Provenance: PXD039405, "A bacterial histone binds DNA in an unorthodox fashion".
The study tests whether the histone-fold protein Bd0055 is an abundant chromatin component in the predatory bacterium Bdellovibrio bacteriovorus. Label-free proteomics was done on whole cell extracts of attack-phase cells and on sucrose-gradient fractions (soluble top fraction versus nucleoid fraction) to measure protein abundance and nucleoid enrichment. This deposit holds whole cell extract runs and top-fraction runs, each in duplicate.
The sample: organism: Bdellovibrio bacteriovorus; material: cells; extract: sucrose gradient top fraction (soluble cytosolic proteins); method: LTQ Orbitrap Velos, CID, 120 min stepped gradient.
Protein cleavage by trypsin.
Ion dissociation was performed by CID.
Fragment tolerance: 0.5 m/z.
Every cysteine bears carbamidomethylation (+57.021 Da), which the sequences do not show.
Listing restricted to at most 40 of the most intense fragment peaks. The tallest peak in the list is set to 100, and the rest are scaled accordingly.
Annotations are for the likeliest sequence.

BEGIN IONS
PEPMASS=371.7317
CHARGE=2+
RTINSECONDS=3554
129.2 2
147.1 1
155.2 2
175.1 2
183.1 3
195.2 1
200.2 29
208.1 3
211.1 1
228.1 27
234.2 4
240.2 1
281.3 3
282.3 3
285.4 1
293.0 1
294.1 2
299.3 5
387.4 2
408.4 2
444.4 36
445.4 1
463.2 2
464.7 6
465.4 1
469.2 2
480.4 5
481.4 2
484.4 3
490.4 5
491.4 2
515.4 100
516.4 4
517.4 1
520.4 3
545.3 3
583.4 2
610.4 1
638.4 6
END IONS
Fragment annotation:
| m/z | ion |
|---|---|
| 175.1 | y1 |
| 387.4 | y3 |
| 444.4 | y4 |
| 515.4 | y5 |
| 228.1 | b2 |
| 299.3 | b3 |
| 281.3 | b3-H2O |
| 282.3 | b3-NH3 |
| 200.2 | a2 |
| 445.4 | y4 13C |
| 516.4 | y5 13C |
Best candidate: NLAGIVR (almost certain)
Mods: none
Elemental formula: C32H59N11O9
Monoisotopic mass: 741.4497 Da
Precursor mass error: -1.2 ppm
Explained intensity: 76%
Order taken from the database: N1-L2, I5-V6